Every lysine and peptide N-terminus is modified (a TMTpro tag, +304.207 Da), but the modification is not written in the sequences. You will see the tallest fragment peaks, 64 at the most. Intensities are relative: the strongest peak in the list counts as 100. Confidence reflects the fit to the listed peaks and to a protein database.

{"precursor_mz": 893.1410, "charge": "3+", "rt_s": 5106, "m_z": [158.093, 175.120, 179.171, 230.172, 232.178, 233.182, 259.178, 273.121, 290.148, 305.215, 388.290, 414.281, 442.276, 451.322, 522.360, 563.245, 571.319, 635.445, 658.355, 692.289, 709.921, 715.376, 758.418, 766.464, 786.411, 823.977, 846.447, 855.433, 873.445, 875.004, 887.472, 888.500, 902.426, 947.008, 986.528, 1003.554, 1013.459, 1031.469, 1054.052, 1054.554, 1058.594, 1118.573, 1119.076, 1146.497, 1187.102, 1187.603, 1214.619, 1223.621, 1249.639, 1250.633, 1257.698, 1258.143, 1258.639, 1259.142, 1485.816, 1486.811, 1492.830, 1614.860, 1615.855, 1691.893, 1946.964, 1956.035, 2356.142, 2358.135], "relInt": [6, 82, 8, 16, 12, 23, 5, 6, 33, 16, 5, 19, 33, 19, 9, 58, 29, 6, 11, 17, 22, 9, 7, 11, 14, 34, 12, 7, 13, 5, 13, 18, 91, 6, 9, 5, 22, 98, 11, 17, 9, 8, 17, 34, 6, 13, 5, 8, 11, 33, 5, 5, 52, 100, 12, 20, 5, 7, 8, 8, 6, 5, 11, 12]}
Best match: HESGASIKIDEPLEGSEDR
How sure: confident
Alternatives: n/a
Modifications: only the fixed ones
Calculated mass: 2676.3852 Da
Precursor mass error: +6.0 ppm
Order not shown by the fragments: P12-L13, G15-E17
Peak identities:
158.093 → y1-NH3
175.120 → y1
273.121 → y2-NH3
290.148 → y2
305.215 → whole tag
414.281 → a1
442.276 → b1
563.245 → y5
571.319 → b2
658.355 → b3
692.289 → y6
709.921 → b8++
715.376 → b4
758.418 → a5
766.464 → b9++
786.411 → b5
823.977 → b10++
846.447 → y12++
855.433 → b6-H2O
873.445 → b6
887.472 → parent-NH3+++
888.500 → b11++
902.426 → y8
986.528 → b7
1013.459 → y9-H2O
1031.469 → y9
1054.052 → y17++
1054.554 → y17++ iso1
1118.573 → y18++
1119.076 → y18++ iso1
1146.497 → y10
1691.893 → y12

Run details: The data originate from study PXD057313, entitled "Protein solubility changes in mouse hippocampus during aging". The sample originates from Mus musculus. Experimental condition: run type: fraction series; material: hippocampus; fraction: 27. enzyme=trypsin. Fragmentation: HCD; instrument: Orbitrap Exploris 480.